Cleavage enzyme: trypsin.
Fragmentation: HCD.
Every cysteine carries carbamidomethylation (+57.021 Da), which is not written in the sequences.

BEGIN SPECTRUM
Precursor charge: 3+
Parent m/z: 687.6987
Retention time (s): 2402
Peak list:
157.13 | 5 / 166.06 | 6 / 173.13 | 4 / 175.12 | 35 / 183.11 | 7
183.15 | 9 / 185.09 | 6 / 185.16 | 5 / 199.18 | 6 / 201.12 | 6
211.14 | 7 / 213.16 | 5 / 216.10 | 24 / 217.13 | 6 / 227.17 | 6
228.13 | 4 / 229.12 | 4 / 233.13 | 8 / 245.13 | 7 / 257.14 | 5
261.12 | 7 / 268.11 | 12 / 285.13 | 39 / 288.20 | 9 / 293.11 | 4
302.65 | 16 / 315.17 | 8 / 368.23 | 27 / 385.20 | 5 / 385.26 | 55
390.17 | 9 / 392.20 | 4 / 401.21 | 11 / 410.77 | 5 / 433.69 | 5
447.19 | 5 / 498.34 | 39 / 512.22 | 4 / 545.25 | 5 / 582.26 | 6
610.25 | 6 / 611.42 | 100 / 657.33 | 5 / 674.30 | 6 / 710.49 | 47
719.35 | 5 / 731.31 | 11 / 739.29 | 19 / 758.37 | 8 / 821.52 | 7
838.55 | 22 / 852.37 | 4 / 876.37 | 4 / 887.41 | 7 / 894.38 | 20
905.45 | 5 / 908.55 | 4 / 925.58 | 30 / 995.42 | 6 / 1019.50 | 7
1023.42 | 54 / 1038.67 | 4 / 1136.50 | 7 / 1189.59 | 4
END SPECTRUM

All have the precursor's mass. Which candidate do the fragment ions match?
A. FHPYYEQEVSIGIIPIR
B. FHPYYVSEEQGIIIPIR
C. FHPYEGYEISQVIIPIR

Choice C (FHPYEGYEISQVIIPIR).

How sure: very high, 99%
Fragment ions:
ion	m/z
int IS-CO	173.13
y1	175.12
int IS-H2O	183.11
int IP-CO	183.15
int VI-CO	185.16
int II-CO	199.18
int IS	201.12
int IP	211.14
int VI	213.16
int SQ	216.10
int II	227.17
int QV	228.13
int PY-CO	233.13
a2	257.14
int PY	261.12
b2	285.13
y2	288.20
int YE	293.11
int SQV	315.17
y3-NH3	368.23
y3	385.26
int PYE	390.17
int PYEG	447.19
y4	498.34
b8++	512.22
b4	545.25
int PYEGY	610.25
y5	611.42
b5	674.30
y6	710.49
b6	731.31
int PYEGYE	739.29
y7-NH3	821.52
y7	838.55
b7-H2O	876.37
b7	894.38
y8-NH3	908.55
y8	925.58
a8	995.42
b8	1023.42
y9	1038.67
b9	1136.50